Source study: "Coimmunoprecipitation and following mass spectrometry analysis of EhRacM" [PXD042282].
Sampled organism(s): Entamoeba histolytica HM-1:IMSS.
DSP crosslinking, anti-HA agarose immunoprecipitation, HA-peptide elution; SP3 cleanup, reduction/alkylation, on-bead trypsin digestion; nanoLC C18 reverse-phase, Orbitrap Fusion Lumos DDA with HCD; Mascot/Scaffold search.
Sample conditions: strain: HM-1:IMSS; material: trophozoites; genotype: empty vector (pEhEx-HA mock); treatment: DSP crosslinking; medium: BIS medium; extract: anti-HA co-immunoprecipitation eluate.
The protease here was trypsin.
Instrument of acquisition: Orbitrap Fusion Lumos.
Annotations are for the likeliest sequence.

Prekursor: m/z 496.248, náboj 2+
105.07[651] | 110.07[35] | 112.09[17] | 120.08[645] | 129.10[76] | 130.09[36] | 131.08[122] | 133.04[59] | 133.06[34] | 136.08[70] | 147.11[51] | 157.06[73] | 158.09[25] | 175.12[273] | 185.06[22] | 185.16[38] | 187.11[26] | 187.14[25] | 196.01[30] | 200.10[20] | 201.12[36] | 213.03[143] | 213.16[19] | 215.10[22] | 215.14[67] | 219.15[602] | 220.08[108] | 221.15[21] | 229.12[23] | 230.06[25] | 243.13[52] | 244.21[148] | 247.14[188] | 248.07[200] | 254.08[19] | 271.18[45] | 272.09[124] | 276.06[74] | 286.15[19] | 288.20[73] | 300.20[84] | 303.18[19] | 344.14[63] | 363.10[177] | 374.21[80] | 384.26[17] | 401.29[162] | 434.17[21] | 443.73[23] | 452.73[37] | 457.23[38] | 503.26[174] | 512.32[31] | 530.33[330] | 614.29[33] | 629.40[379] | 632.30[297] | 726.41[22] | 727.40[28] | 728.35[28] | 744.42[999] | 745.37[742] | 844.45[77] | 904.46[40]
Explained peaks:
| m/z | ion |
|---|---|
| 175.12 | y1+ +R |
| 288.20 | y2+ +I |
| 401.29 | y3+ +L |
| 530.33 | y4+ +E |
| 629.40 | y5+ +V |
| 744.42 | y6+ +D |
| 904.46 | y7+ +C[Carbamidomethyl] |
| 452.73 | y7++ |
| 248.07 | b2+ +SC[Carbamidomethyl] |
| 363.10 | b3+ +D |
| 158.09 | y1-NH3+ |
| 271.18 | y2-NH3+ |
| 384.26 | y3-NH3+ |
| 512.32 | y4-H2O+ |
| 726.41 | y6-H2O+ |
| 727.40 | y6-NH3+ |
| 443.73 | y7-H2O++ |
| 230.06 | b2-H2O+ |
| 220.08 | a2+ |
| 344.14 | internal DVE |
| 457.23 | internal DVEL |
| 112.09 | immonium R-NH3 |
| 133.04 | immonium C(cam) |
Possible sequences:
- SC[Carbamidomethyl]DVELIR (very high, 99%)
Molecular formula: C40H70N12O15S
Monoisotopic mass: 990.4804 Da
Backbone bonds with an ion: 7 of 7
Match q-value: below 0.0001
Measured neutral mass: 990.481 Da
Order taken from the database: none
Likely co-fragmented peptide: FVLEEAQR [z=2] - b2+ 247.14, y2+ 303.18, y3+ 374.21, y4+ 503.26, y5+ 632.30, y7+ 844.45